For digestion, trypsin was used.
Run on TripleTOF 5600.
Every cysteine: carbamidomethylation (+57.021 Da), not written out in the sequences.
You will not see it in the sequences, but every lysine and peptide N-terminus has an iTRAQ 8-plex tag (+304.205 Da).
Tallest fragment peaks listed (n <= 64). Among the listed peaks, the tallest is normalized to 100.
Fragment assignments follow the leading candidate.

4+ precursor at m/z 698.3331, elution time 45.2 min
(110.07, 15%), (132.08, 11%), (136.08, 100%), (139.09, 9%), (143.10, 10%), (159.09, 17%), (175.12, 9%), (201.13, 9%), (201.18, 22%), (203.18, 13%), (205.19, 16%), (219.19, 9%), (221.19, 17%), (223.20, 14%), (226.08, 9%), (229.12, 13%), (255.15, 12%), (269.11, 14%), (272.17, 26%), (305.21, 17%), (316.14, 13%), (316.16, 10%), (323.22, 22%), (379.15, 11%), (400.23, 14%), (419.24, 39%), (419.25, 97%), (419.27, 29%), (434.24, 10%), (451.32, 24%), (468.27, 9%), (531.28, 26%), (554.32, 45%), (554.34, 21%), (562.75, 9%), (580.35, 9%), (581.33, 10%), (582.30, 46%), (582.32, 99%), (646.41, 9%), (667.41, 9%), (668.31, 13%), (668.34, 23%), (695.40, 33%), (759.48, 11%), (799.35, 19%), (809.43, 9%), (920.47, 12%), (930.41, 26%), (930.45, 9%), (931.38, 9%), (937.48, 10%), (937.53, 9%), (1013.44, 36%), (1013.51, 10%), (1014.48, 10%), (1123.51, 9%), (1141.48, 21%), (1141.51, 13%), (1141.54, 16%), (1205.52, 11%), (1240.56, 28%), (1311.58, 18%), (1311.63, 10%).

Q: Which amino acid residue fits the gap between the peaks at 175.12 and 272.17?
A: Here the gap is 97.05, a match for proline (P) with its residue mass of 97.05.

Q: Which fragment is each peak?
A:
  175.12 y1 +R
  272.17 y2 +P
  400.23 y3 +Q
  531.28 y4 +M
  668.34 y5 +H
  799.35 y6 +M
  930.41 y7 +M
  1205.52 y9 +QM(ox)
  419.25 b1 +N
  582.32 b2 +Y
  695.40 b3 +I
  809.43 b4 +N
  255.15 y2-NH3
  1013.44 y8-CH4SO
  1141.51 y9-CH4SO
  920.47 b5-NH3
  554.32 a2
  667.41 a3
  229.12 int DI
  269.11 int MH
  110.07 H immonium
  136.08 Y immonium

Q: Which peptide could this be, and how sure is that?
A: NYINQYSDIAVQM(ox)MMHMQPR, probable

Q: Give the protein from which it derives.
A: Prosaposin (PSAP, A0ABI7YHN0), residues 290 to 309.

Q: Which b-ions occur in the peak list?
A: b1, b2, b3 and b4.

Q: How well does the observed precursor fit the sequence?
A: The expected m/z is 698.3339, making the error -1.1 ppm.

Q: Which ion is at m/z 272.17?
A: The signal at m/z 272.17 corresponds to y2, namely the last 2 residues (PR), charge 1+.